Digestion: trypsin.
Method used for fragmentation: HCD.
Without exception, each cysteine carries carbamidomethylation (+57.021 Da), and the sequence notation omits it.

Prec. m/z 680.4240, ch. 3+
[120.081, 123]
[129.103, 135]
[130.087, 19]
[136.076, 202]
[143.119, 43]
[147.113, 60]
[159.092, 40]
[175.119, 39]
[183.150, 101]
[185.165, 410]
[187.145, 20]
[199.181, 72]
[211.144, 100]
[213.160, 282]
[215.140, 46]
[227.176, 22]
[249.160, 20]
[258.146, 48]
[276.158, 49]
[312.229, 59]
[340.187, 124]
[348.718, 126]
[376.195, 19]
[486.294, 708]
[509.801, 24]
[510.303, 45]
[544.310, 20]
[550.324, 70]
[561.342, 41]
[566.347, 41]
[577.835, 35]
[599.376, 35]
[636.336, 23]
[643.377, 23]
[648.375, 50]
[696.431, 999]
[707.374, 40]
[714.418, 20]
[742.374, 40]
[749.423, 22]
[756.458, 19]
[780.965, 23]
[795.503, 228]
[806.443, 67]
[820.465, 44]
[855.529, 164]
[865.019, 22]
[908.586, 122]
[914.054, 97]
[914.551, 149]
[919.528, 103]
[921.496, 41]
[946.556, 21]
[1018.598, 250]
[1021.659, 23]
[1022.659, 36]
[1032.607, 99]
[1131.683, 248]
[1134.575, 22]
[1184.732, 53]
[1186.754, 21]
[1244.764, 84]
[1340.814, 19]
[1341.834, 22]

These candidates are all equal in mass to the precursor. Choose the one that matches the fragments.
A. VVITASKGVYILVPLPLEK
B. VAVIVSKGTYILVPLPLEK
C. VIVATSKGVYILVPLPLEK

(C)

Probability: 99%
Fragment assignments:
y1-H2O+ 129.103
y1-NH3+ 130.087
immonium Y 136.076
y1+ 147.113
PL-CO internal 183.150
a2+ 185.165
IL-CO internal 199.181
PL internal 211.144
b2+ 213.160
IL internal 227.176
y2-H2O+ 258.146
y2+ 276.158
b3+ 312.229
PLE internal 340.187
y6++ 348.718
y4+ 486.294
b10++ 509.801
PLPLE internal 550.324
b11++ 566.347
y5+ 599.376
y6+ 696.431
b8+ 756.458
y7+ 795.503
b9+ 855.529
y8+ 908.586
y17++ 914.054
y17++ isotope 914.551
b10+ 1018.598
y9+ 1021.659
b11+ 1131.683
y10+ 1184.732
b12+ 1244.764
y12+ 1340.814